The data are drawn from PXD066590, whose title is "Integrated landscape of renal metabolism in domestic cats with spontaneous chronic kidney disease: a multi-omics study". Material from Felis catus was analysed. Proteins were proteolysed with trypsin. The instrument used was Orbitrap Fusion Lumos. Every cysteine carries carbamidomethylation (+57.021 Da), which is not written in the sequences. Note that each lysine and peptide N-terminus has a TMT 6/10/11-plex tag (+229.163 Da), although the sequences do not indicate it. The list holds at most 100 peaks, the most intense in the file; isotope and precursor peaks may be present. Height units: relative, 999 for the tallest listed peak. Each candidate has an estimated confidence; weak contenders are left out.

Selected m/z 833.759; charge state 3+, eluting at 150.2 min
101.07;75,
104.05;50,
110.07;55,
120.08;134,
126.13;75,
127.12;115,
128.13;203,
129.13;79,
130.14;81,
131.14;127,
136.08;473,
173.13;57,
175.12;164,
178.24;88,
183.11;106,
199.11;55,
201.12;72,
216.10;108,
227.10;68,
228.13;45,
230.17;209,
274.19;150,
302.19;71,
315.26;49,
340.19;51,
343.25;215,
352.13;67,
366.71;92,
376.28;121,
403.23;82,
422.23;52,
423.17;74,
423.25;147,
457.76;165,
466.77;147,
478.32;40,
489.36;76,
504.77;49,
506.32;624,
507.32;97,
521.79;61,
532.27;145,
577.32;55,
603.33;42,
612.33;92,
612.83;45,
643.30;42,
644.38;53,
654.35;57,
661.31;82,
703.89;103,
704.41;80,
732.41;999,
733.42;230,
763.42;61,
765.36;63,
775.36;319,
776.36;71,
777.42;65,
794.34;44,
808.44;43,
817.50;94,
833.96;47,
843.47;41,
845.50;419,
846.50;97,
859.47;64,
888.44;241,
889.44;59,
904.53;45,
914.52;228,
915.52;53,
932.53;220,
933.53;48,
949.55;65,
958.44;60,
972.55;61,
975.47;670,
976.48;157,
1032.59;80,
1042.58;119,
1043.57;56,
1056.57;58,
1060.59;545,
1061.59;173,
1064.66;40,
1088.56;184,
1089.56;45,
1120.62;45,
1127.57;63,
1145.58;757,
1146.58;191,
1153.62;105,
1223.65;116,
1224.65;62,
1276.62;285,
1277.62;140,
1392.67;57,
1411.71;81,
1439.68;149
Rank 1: LYPELSQYMGLSLNEEEVR [0.99]
Modifications: only the fixed ones; Share of listed intensity explained: 81%; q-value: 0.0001; Protein match: PDZ domain-containing protein (SDCBP, A0ABI7WBG1); Location: 54-72
Annotated peaks:
* 101.07 = immonium Q
* 104.05 = immonium M
* 126.13 = reporter ion
* 127.12 = reporter ion
* 128.13 = reporter ion
* 129.13 = reporter ion
* 130.14 = reporter ion
* 131.14 = reporter ion
* 136.08 = immonium Y
* 173.13 = int. LS-CO
* 175.12 = y1
* 183.11 = int. LS-H2O
* 199.11 = int. PE-CO
* 201.12 = int. LS
* 216.10 = int. SQ
* 227.10 = int. PE
* 228.13 = int. LN
* 230.17 = tag ion
* 274.19 = y2
* 315.26 = a1
* 340.19 = int. PEL
* 343.25 = b1
* 352.13 = int. YMG
* 403.23 = y3
* 423.17 = int. QYM
* 478.32 = a2
* 506.32 = b2
* 507.32 = b2 isotope
* 532.27 = y4
* 643.30 = y5-H2O
* 661.31 = y5
* 704.41 = a4
* 732.41 = b4
* 733.42 = b4 isotope
* 775.36 = y6
* 776.36 = y6 isotope
* 817.50 = a5
* 845.50 = b5
* 846.50 = b5 isotope
* 888.44 = y7
* 889.44 = y7 isotope
* 904.53 = a6
* 914.52 = b6-H2O
* 915.52 = b6-H2O isotope
* 932.53 = b6
* 933.53 = b6 isotope
* 958.44 = y8-NH3
* 975.47 = y8
* 976.48 = y8 isotope
* 1032.59 = a7
* 1042.58 = b7-H2O
* 1043.57 = b7-H2O isotope
* 1060.59 = b7
* 1061.59 = b7 isotope
* 1088.56 = y9
* 1089.56 = y9 isotope
* 1127.57 = y10-H2O
* 1145.58 = y10
* 1146.58 = y10 isotope
* 1223.65 = b8
* 1224.65 = b8 isotope
* 1276.62 = y11
* 1277.62 = y11 isotope
* 1411.71 = b10
* 1439.68 = y12